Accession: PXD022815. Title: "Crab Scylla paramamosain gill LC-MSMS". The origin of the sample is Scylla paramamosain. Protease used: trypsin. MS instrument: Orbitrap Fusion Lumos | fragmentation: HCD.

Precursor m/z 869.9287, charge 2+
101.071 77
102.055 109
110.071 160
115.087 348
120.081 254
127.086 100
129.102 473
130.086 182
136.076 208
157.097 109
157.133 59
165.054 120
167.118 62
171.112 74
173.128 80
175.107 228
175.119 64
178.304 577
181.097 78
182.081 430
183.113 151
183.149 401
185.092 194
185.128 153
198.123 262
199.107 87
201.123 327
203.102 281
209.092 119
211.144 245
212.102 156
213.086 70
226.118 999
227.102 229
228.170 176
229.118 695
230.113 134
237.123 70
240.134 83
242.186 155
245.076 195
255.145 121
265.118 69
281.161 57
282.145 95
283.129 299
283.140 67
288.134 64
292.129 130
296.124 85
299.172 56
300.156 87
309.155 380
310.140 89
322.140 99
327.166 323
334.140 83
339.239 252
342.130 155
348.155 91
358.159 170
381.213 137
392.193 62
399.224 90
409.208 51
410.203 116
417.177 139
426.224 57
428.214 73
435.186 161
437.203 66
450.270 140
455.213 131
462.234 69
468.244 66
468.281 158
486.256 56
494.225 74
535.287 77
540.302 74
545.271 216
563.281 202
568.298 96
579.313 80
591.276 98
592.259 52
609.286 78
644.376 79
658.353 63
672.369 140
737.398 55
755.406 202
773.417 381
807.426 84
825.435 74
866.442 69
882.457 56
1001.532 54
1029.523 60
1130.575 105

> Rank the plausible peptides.
LDEPLKEGFTPQTTY
Estimated confidence: 0.99

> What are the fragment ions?
182.081: y1 | 283.129: y2 | 609.286: y5 | 229.118: b2 | 358.159: b3 | 455.213: b4 | 568.298: b5 | 825.435: b7 | 882.457: b8 | 1029.523: b9 | 1130.575: b10 | 265.118: y2-H2O | 494.225: y4-H2O | 591.276: y5-H2O | 592.259: y5-NH3 | 437.203: b4-H2O | 807.426: b7-H2O | 201.123: a2 | 540.302: a5 | 1001.532: a9 | 309.155: int TPQ-H2O | 327.166: int TPQ | 334.140: int EGF | 339.239: int PLK | 342.130: int DEP | 428.214: int TPQT | 435.186: int EGFT | 462.234: int KEGF | 468.281: int EPLK | 672.369: int PLKEGF | 101.071: Q immonium | 102.055: E immonium | 120.081: F immonium | 136.076: Y immonium

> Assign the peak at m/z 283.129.
Identity of m/z 283.129: y2 - the last 2 residues (TY), charge 1+.

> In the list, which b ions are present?
b2, b3, b4, b5, b7, b8, b9 and b10.

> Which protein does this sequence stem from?
Cryptocyanin (O3P69_003807, A0AAW0UFM7), residues 289 to 303 (other genes whose proteins hold it: 5).